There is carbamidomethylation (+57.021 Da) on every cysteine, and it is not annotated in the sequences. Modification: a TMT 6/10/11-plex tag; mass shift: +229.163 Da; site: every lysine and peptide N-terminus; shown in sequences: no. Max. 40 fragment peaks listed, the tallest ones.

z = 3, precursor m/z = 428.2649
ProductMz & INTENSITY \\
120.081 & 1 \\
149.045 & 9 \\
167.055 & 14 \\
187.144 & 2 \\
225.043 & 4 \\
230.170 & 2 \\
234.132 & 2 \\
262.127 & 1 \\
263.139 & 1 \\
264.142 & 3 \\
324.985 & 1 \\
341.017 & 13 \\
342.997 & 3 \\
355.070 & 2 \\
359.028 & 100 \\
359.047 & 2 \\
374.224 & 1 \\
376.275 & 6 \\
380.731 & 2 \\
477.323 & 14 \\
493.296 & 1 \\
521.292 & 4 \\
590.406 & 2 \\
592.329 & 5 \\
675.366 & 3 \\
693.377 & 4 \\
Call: QSFTLTK
Posterior probability: 98%
Mods: only the fixed ones | Chemical formula: C53[13C]8H101N11[15N]2O16 | Theoretical neutral mass: 1281.7698 Da | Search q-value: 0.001 | Cleavage: one end was not made by the enzyme
Labelled peaks: imm(F) at 120.08, cleaved tag at 230.17, y1 at 376.28, y2 at 477.32, y3 at 590.41, b3 at 592.33, b4-18 at 675.37, b4 at 693.38

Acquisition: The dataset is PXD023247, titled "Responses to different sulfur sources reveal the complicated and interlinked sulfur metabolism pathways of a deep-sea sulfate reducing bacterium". The material is from Oceanidesulfovibrio marinus. Sample conditions: run type: fraction series; strain: CS1; material: cells. Protease used: trypsin. Setup: Q Exactive Plus, HCD.